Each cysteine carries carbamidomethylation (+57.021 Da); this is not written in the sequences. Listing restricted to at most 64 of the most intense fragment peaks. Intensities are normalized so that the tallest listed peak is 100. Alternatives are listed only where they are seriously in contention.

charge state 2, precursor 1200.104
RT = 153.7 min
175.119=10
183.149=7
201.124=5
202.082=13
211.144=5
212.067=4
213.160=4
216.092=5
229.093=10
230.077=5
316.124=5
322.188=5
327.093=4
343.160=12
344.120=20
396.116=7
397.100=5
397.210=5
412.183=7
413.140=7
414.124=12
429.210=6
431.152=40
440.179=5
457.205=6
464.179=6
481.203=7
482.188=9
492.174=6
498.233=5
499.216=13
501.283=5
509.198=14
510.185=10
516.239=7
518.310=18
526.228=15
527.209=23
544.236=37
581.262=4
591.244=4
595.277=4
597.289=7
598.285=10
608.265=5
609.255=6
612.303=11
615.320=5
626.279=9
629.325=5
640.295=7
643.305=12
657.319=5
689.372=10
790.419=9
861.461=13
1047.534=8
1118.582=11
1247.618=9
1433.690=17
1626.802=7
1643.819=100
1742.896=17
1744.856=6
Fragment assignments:
175.119,y1
183.149,PI-CO internal
201.124,b2
202.082,SN internal
211.144,PI internal
213.160,IV internal
229.093,NN internal
230.077,ND internal
316.124,SNN internal
322.188,y2
343.160,NDI internal
344.120,NND internal
397.210,PIGE internal
412.183,b4-NH3
429.210,b4
431.152,SNND internal
457.205,NNDI internal
501.283,y4-NH3
516.239,a5
518.310,y4
526.228,b5-H2O
527.209,b5-NH3
544.236,b5
597.289,PIGEEA internal
615.320,y5-NH3
629.325,a6
640.295,b6-NH3
657.319,b6
689.372,y6
790.419,y7
861.461,y8
1047.534,y9
1118.582,y10
1247.618,y11
1433.690,y13
1626.802,y15-NH3
1643.819,y15
1742.896,y16
Best hit: ISNNDIVPIGEEAWATGNPVFR (0.99)
Theoretical neutral mass: 2398.1917 Da; Precursor neutral mass: 2398.193 Da; Order taken from the database: I1-S2, P8-I9, G10-E11, G17-N18, P19-V20

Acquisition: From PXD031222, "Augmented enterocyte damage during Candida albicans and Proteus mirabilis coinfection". The study covers Candida albicans and Proteus mirabilis HI4320. Conditions of this sample: strain: HI4320; medium: KBM cell culture medium; treatment: none (unconditioned medium); time: 5 h. The proteins had been digested by trypsin. MS used: Q Exactive HF.